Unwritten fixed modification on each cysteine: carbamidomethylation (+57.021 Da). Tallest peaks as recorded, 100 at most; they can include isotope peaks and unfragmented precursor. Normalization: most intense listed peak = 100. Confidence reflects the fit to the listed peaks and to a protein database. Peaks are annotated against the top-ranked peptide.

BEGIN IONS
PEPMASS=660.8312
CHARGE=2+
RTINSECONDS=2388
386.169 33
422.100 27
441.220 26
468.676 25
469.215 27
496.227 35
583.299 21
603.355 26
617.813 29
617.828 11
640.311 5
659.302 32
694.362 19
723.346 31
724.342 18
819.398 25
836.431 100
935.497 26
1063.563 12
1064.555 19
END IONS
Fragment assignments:
y6	723.346
y7 +I	836.431
y8 +V	935.497
y10 +GA	1063.563
b4	386.169
y7-NH3	819.398
b7-H2O	694.362
Peptide call: QEGAVINTGFER 90%
Modified residues: none
Molecular formula: C56H89N17O20
Calculated monoisotopic mass: 1319.6470 Da
Mass error: +0.7 ppm
Cleavages seen: 4 of 11
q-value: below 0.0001
From protein: TonB-linked outer membrane protein, SusC/RagA family (SAMN05444388_11728, A0A1M5VF23)
Protein positions: 316-327
Stretches of unproven order: Q1-E2, G3-A4, N7-R12

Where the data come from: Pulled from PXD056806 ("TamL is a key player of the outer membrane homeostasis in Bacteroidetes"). Biological source: Flavobacterium johnsoniae. The sample: medium: CYE medium. Protein cleavage by trypsin. The measurements were made on timsTOF Pro.